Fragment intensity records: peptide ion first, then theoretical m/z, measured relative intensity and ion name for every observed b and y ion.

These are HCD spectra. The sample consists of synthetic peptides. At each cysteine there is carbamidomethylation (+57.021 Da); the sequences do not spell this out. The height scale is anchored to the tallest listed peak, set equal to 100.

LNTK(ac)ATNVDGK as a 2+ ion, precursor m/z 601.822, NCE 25
- 147.113 / 51 = y1
- 204.134 / 24 = y2
- 228.134 / 63 = b2
- 319.161 / 54 = y3
- 329.182 / 27 = b3
- 418.230 / 7 = y4
- 488.259 / 100 = y9(2+)
- 499.287 / 7 = b4
- 532.273 / 8 = y5
- 570.325 / 16 = b5
- 633.320 / 38 = y6
- 704.357 / 79 = y7
- 874.463 / 40 = y8
- 884.484 / 21 = b8
- 975.511 / 74 = y9

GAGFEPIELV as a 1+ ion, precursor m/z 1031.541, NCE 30
- 118.086 / 11 = y1
- 186.087 / 5 = b3
- 333.156 / 10 = b4
- 360.213 / 12 = y3
- 462.198 / 27 = b5
- 559.251 / 8 = b6
- 570.350 / 100 = y5
- 672.335 / 30 = b7
- 801.378 / 21 = b8
- 914.462 / 12 = b9

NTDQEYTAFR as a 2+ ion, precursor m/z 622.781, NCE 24
- 175.119 / 12 = y1
- 216.098 / 69 = b2
- 322.187 / 16 = y2
- 331.125 / 11 = b3
- 393.224 / 22 = y3
- 457.722 / 6 = y7(2+)
- 459.183 / 12 = b4
- 494.272 / 43 = y4
- 515.235 / 5 = y8(2+)
- 565.759 / 16 = y9(2+)
- 588.226 / 15 = b5
- 657.336 / 67 = y5
- 751.289 / 4 = b6
- 786.378 / 55 = y6
- 852.337 / 1 = b7
- 914.437 / 47 = y7
- 1029.464 / 100 = y8
- 1130.511 / 3 = y9

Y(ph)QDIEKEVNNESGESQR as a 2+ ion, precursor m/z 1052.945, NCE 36
- 175.119 / 30 = y1
- 372.096 / 100 = b2
- 390.210 / 35 = y3
- 487.122 / 75 = b3
- 576.274 / 20 = y5
- 663.306 / 51 = y6
- 688.824 / 25 = y12(2+)
- 729.249 / 8 = b5
- 753.345 / 7 = y13(2+)
- 792.348 / 20 = y7
- 867.400 / 11 = y15(2+)
- 906.391 / 42 = y8
- 986.387 / 23 = b7
- 1020.434 / 82 = y9
- 1119.503 / 85 = y10
- 1248.545 / 88 = y11
- 1376.640 / 52 = y12
- 1505.683 / 37 = y13

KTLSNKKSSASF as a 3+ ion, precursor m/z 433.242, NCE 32
- 166.086 / 100 = y1
- 230.150 / 4 = b2
- 253.118 / 26 = y2
- 343.234 / 3 = b3
- 400.753 / 2 = b7(2+)
- 430.266 / 2 = b4
- 444.269 / 2 = b8(2+)
- 478.246 / 2 = y9(2+)
- 487.785 / 2 = b9(2+)
- 523.304 / 7 = b10(2+)
- 534.788 / 2 = y10(2+)
- 544.309 / 6 = b5
- 566.820 / 9 = b11(2+)
- 585.312 / 4 = y11(2+)
- 626.314 / 3 = y6
- 672.404 / 4 = b6
- 754.409 / 2 = y7
- 868.452 / 1 = y8
- 887.531 / 1 = b8
- 955.484 / 2 = y9

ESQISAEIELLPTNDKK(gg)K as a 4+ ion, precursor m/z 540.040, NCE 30
- 147.113 / 3 = y1
- 345.140 / 4 = b3
- 353.205 / 2 = y8(3+)
- 424.235 / 3 = y6(2+)
- 458.225 / 5 = b4
- 471.608 / 2 = y11(3+)
- 472.762 / 100 = y7(2+)
- 517.346 / 3 = y3
- 529.304 / 29 = y8(2+)
- 545.257 / 2 = b5
- 585.846 / 19 = y9(2+)
- 616.294 / 4 = b6
- 650.367 / 26 = y10(2+)
- 706.909 / 11 = y11(2+)
- 745.336 / 11 = b7
- 746.416 / 3 = y5
- 771.430 / 3 = y12(2+)
- 806.949 / 2 = y13(2+)
- 847.463 / 5 = y6
- 858.420 / 3 = b8
- 944.516 / 32 = y7
- 987.463 / 3 = b9
- 1057.600 / 2 = y8

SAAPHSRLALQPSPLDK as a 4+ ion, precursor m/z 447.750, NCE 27
- 147.113 / 16 = y1
- 159.076 / 25 = b2
- 230.114 / 8 = b3
- 236.642 / 14 = y4(2+)
- 262.140 / 20 = y2
- 276.132 / 2 = b6(2+)
- 327.166 / 2 = b4
- 328.684 / 19 = y6(2+)
- 335.526 / 5 = b10(3+)
- 354.183 / 2 = b7(2+)
- 375.224 / 7 = y3
- 378.212 / 20 = b11(3+)
- 410.725 / 7 = b8(2+)
- 439.574 / 6 = b13(3+)
- 446.243 / 39 = b9(2+)
- 472.277 / 100 = y4
- 487.944 / 10 = y13(3+)
- 502.785 / 44 = b10(2+)
- 520.295 / 21 = y14(3+)
- 543.974 / 14 = y15(3+)
- 559.309 / 15 = y5
- 566.815 / 80 = b11(2+)
- 567.653 / 9 = y16(3+)
- 615.341 / 2 = b12(2+)
- 656.361 / 53 = y6
- 658.857 / 3 = b13(2+)
- 662.883 / 3 = y12(2+)
- 731.412 / 3 = y13(2+)
- 891.480 / 5 = b9
- 1004.564 / 8 = b10

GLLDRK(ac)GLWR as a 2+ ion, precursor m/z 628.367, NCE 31
- 171.113 / 13 = b2
- 175.119 / 38 = y1
- 284.197 / 3 = b3
- 361.198 / 10 = y2
- 429.259 / 100 = y6(2+)
- 486.772 / 5 = y7(2+)
- 531.304 / 16 = y4
- 541.311 / 8 = b9(2+)
- 543.314 / 3 = y8(2+)
- 555.325 / 9 = b5
- 701.409 / 18 = y5
- 725.430 / 6 = b6
- 782.452 / 9 = b7
- 895.536 / 25 = b8
- 972.537 / 2 = y7
- 1081.615 / 29 = b9